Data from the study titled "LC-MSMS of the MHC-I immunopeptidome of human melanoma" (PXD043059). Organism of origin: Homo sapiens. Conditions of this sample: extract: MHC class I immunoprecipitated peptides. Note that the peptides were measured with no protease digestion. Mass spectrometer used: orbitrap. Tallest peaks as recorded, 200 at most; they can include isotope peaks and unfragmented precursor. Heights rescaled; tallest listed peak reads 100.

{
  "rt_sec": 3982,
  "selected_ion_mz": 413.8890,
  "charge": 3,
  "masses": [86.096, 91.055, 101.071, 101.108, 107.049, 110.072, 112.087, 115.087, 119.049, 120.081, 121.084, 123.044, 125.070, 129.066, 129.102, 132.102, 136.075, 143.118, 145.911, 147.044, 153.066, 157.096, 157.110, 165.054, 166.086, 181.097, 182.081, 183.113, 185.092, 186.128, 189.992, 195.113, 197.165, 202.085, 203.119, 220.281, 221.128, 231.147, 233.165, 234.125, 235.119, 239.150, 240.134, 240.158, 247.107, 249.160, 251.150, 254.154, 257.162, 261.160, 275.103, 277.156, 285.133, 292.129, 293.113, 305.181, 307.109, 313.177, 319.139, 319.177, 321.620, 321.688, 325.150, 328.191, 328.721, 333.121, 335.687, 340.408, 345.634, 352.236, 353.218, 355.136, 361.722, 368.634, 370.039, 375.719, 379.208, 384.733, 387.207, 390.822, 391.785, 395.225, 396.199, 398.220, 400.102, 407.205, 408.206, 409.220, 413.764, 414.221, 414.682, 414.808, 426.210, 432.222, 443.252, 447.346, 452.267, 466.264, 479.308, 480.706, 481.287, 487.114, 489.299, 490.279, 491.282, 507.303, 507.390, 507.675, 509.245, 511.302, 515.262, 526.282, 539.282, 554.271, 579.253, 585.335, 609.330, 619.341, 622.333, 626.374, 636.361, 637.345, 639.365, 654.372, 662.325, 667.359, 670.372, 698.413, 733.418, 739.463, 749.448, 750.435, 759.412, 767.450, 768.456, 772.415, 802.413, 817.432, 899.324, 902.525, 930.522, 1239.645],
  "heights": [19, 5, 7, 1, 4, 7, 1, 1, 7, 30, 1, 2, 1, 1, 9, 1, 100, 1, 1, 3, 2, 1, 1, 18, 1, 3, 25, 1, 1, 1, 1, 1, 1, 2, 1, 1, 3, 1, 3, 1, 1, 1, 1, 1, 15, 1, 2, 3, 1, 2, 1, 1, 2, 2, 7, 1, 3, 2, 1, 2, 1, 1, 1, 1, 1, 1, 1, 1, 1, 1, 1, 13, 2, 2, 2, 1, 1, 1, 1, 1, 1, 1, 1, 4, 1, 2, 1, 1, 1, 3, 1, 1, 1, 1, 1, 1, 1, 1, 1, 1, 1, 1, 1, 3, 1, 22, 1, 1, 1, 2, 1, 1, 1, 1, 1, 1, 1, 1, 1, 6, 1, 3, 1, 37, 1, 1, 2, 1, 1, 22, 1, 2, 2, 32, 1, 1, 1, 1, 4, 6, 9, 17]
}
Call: KQIHFLYQY (very high)
Mods: none
Molecular formula: C61H86N14O14
Share of listed intensity explained: 72%
Cleavages seen: 6 of 8
Source protein: Cytoplasmic dynein 1 heavy chain 1 (DYNC1H1, Q14204)
Location: 3819-3827
Protein's organism: Homo sapiens
Measured neutral mass: 1238.645 Da
Stretches of unproven order: K1-Q2, I3-H4
Fragment assignments:
- Y immonium, 136.075
- b5+, 654.372
- b6+, 767.450
- b2-H2O++, 120.081
- y1+, 182.081
- b4+, 507.303
- a6+, 739.463
- L/I immonium, 86.096
- precursor+, 1239.645
- b7+, 930.522
- y2-NH3+, 293.113
- H immonium, 110.072
- Q immonium, 101.071
- a7+, 902.525
- a5+, 626.374
- int. IHF, 398.220
- b5-NH3+, 637.345
- b4++, 254.154
- b4-NH3+, 490.279
- int. FL-CO, 233.165
- int. HF, 285.133
- b5-NH3++, 319.177
- b6-NH3+, 750.435
- y2-H2O+, 292.129
- int. IHFL, 511.302
- int. FL, 261.160
- int. IH, 251.150
- int. LY-CO, 249.160
- a4+, 479.308
- b5-H2O+, 636.361
- int. QIH, 379.208
- b2-H2O+, 239.150
- b6+ 13C, 768.456
- b6-NH3++, 375.719
- b6-H2O+, 749.448
- b3-H2O+, 352.236
- b2-NH3+, 240.134
- b3-NH3+, 353.218
- a1+, 101.108
- int. LY, 277.156
- b2+, 257.162
- b4-NH3+ 13C, 491.282